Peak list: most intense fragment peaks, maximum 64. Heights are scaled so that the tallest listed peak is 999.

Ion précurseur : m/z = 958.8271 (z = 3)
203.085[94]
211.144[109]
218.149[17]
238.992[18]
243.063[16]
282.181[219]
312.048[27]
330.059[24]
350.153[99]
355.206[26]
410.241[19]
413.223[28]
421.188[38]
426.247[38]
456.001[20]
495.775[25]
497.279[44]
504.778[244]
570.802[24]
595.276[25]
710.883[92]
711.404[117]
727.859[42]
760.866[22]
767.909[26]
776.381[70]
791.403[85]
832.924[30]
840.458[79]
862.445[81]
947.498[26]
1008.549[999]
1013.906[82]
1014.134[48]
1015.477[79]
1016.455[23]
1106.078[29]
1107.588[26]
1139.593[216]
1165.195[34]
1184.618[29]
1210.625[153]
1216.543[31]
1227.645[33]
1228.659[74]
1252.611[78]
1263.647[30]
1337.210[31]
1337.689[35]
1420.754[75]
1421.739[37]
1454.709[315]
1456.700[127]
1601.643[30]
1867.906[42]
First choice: AMFASGVVDHPLTGAPLAMPAETLAAHAK - 0.99
Modified residues: none | Error: +0.9 ppm | Intensity explained: 74% | Bond coverage: 16 of 28 | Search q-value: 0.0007 | Source protein: Beta-glucosidase (CCNA_01019, A0A0H3C8F1) | Residues: 349-377 | Taxon: Caulobacter vibrioides | Order taken from the database: A1-M2, S5-V7, V8-H10, P11-A15, P20-A21, T23-L24, A28-K29
Annotated peaks: b2+ 203.085 | int PL 211.144 | y2+ 218.149 | int APL 282.181 | b3+ 350.153 | y3+ 355.206 | int PLAM 413.223 | b4+ 421.188 | y4+ 426.247 | y10-H2O++ 495.775 | y5+ 497.279 | y10++ 504.778 | y14++ 710.883 | y7+ 711.404 | b15++ 727.859 | b16++ 776.381 | b17++ 832.924 | y8+ 840.458 | y10+ 1008.549 | b10+ 1015.477 | y22++ 1106.078 | y11+ 1139.593 | y12+ 1210.625 | y25++ 1227.645 | y14+ 1420.754 | b15+ 1454.709

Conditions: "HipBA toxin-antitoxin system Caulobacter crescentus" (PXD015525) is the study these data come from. In terms of species, the sample is from Caulobacter vibrioides NA1000. Sample conditions: strain: NA1000; material: cells; genotype: wild type; time: exponential phase; medium: PYE; extract: SCX fraction, IMAC phosphopeptide enrichment. Digestion enzyme: trypsin. Peptides were fragmented with HCD and the spectra were recorded on Q Exactive.